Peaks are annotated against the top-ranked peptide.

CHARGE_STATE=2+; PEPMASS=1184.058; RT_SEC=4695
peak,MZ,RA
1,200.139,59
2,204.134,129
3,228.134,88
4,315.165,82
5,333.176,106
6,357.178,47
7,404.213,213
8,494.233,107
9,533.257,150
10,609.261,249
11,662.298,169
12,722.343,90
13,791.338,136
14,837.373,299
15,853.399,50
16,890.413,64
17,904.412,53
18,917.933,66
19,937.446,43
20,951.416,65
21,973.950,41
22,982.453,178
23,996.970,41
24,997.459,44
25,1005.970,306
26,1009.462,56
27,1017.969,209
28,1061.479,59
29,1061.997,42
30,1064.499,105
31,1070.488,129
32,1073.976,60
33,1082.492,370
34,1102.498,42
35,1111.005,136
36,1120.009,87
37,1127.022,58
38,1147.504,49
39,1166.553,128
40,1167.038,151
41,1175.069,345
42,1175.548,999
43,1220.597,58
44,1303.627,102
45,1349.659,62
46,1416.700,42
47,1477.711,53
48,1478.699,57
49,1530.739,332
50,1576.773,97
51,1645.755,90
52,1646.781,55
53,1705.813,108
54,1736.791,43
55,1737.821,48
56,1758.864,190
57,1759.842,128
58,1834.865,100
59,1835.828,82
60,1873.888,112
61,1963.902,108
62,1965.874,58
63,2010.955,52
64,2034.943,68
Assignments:
y2 204.134
y3 333.176
y4 404.213
y5 533.257
y6 662.298
y7 791.338
y8 890.413
y10 1147.504
y11 1303.627
y12 1416.700
y13 1530.739
y14 1645.755
y15 1758.864
y16 1873.888
y16^2 937.446
y17 2010.955
y17^2 1005.970
y18^2 1070.488
y19^2 1127.022
b2 228.134
b3 357.178
b4 494.233
b5 609.261
b6 722.343
b7 837.373
b8 951.416
b9 1064.499
b10 1220.597
b11 1349.659
b12 1477.711
b13 1576.773
b14 1705.813
b14^2 853.399
b15 1834.865
b15^2 917.933
b16 1963.902
b16^2 982.453
b17 2034.943
b17^2 1017.969
b18^2 1082.492
b19^2 1111.005
y3-H2O 315.165
y17-H2O^2 996.970
y17-NH3^2 997.459
y18-H2O^2 1061.479
y18-NH3^2 1061.997
b16-NH3^2 973.950
b17-NH3^2 1009.462
b18-NH3^2 1073.976
b19-NH3^2 1102.498
a2 200.139
p-H2O^2 1175.069
p-NH3^2 1175.548
Candidate peptides:
* NLEHDLDNIREQVEEEAEGK | 99%
PTMs: none | Share of listed intensity explained: 89% | Bonds covered: 19 of 19 | Neutral mass: 2366.101 Da | Order not shown by the fragments: none

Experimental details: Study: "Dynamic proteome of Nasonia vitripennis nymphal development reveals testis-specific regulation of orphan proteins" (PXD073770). This sample is of Nasonia vitripennis origin. The proteins underwent trypsin digestion. Recorded on Q Exactive HF.